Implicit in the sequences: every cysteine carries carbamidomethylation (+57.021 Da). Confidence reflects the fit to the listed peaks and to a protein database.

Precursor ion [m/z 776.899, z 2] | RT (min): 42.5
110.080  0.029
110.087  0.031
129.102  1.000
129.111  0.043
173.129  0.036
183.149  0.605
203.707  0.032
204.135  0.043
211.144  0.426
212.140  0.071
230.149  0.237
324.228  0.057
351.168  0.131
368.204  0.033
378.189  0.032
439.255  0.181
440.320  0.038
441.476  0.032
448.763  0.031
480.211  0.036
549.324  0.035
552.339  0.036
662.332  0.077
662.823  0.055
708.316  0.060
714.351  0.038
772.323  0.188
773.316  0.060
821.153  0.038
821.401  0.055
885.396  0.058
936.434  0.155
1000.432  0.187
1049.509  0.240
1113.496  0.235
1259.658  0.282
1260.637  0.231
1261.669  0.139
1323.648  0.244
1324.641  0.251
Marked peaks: [(204.14, "y2"), (351.17, "y3"), (480.21, "y4"), (772.32, "y6"), (885.40, "y7"), (1000.43, "y8"), (1113.50, "y9"), (1323.65, "y11"), (662.33, "y11 2+"), (230.15, "b2"), (129.10, "y1-H2O"), (708.32, "y6-CH4SO"), (821.40, "y7-CH4SO"), (936.43, "y8-CH4SO"), (1049.51, "y9-CH4SO"), (1259.66, "y11-CH4SO"), (212.14, "b2-H2O"), (324.23, "internal PII"), (439.26, "internal PIID"), (552.34, "internal PIIDL"), (1324.64, "y11 isotope")]
Peptide call: TKPIIDLYEEM(+15.99)GK (confidence 0.99)
PTMs: oxidation on M11
Monoisotopic mass: 1551.7854 Da
Backbone bonds with an ion: 8 of 12

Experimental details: Taxonomy: Homo sapiens. Peptide fragmentation: HCD.